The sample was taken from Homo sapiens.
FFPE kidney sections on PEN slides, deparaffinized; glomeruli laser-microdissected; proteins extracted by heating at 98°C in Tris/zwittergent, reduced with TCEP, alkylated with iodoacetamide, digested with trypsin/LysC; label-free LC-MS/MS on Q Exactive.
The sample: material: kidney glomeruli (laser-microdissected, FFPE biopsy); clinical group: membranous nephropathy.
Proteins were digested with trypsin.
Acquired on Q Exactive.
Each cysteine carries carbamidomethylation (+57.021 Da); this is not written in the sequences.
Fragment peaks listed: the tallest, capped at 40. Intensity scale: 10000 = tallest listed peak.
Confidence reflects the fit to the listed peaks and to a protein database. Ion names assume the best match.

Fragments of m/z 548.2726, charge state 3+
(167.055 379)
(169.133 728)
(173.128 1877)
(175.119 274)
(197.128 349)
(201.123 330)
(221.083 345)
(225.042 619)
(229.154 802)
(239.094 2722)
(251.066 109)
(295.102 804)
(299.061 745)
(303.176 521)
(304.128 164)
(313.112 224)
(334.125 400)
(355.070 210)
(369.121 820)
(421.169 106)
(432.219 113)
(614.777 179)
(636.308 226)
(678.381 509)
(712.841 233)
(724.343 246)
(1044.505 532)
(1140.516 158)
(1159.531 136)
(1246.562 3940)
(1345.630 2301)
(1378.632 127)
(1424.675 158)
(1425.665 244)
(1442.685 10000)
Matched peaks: 175.119 y1+ | 303.176 y2+ | 432.219 y3+ | 636.308 y5+ | 1159.531 y10+ | 1246.562 y11+ | 1345.630 y12+ | 1442.685 y13+ | 201.123 b2+ | 614.777 y11-H2O++ | 1424.675 y13-H2O+ | 1425.665 y13-NH3+ | 712.841 y13-H2O++ | 173.128 a2+ | 169.133 internal-PV-CO | 197.128 internal-PV | 421.169 internal-PVSD[Cation:Na]
Shortlist:
* SLPVSDSVLSGFEQR plus a sodium ion in place of a proton (+21.982 Da), site not determined	90%
From protein: Complement component C8 gamma chain (C8G, P07360) | Measured neutral mass: 1641.796 Da